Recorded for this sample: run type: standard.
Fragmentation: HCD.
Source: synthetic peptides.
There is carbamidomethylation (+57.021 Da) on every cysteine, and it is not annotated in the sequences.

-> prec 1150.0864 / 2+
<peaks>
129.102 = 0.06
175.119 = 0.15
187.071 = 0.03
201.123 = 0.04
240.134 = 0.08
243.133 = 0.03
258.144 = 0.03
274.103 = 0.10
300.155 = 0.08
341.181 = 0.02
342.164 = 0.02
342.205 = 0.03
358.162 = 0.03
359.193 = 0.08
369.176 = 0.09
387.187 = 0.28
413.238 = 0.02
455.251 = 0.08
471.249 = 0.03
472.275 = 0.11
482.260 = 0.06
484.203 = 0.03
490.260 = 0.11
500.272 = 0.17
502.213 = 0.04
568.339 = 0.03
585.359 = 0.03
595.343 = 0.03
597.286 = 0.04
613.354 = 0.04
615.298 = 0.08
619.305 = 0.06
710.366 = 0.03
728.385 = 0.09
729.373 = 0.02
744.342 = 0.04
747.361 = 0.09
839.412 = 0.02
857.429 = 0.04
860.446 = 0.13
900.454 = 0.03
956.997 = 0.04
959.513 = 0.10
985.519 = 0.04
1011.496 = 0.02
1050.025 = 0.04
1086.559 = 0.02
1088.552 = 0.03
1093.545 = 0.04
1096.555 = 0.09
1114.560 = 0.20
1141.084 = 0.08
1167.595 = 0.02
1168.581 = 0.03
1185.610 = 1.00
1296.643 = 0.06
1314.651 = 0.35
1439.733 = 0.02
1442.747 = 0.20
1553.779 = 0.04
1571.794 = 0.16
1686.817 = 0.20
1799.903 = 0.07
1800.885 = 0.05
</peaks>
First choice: LSGELLDEKEPEVLQESLDR
Probability: 0.99
Mods: none
Elemental formula: C98H163N25O38
Monoisotopic mass: 2298.1591 Da
Measured neutral mass: 2298.158 Da
Fragment annotation: y10 (1185.61), y11 (1314.65), b4 (387.19), y12 (1442.75), b10 (1114.56), y14 (1686.82), b5 (500.27), y13 (1571.79), y1 (175.12), y7 (860.45), a5 (472.28), y4 (490.26), internal-SGE (274.10), y8 (959.51), b4-H2O (369.18), b10-H2O (1096.56), b7 (728.39), y6 (747.36), internal-GEL (300.16), p-H2O^2 (1141.08), a4 (359.19), b3-H2O (240.13), y15 (1799.90), b5-H2O (482.26), y11-H2O (1296.64), y5 (619.31), y18^2 (1050.03), b2 (201.12), y13-H2O (1553.78), b6 (613.35), y16^2 (957.00), y19^2 (1093.55), internal-DEKE (502.21), b8 (857.43), b9 (985.52), y10-NH3 (1168.58), internal-EL (243.13), a6 (585.36), b3 (258.14), internal-GE (187.07), internal-LDE (358.16), b7-H2O (710.37), y15^2 (900.45), b6-H2O (595.34), y9 (1088.55), internal-GELL (413.24), y10-H2O (1167.60), b8-H2O (839.41), b13 (1439.73)